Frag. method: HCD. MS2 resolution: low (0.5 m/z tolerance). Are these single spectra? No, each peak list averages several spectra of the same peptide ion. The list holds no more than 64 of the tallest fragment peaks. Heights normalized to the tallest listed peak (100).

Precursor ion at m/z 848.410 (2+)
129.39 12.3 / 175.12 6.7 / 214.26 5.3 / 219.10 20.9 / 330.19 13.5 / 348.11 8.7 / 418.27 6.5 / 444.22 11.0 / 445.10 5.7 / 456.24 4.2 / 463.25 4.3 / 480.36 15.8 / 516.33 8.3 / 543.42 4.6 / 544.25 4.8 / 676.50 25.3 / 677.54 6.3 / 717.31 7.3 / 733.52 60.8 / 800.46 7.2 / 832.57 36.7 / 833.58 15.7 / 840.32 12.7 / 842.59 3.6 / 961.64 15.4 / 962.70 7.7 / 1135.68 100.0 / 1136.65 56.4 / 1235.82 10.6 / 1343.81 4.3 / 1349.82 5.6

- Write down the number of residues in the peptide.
  16 residues long.

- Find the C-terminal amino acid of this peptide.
  Arginine, symbol R.

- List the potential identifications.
  DMTNVSSEVGPVHAPR 0.99

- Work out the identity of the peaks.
  175.12 y1
219.10 a2
330.19 b3-H2O
348.11 b3
444.22 b4-H2O
463.25 y4-NH3
480.36 y4
543.42 b5-H2O
544.25 b5-NH3
676.50 y6
677.54 y6 isotope
717.31 b7-H2O
733.52 y7
832.57 y8
833.58 y8 isotope
840.32 parent-NH3++
961.64 y9
962.70 y9 isotope
1135.68 y11
1136.65 y11 isotope

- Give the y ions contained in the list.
  y1, y4, y6, y7, y8, y9 and y11.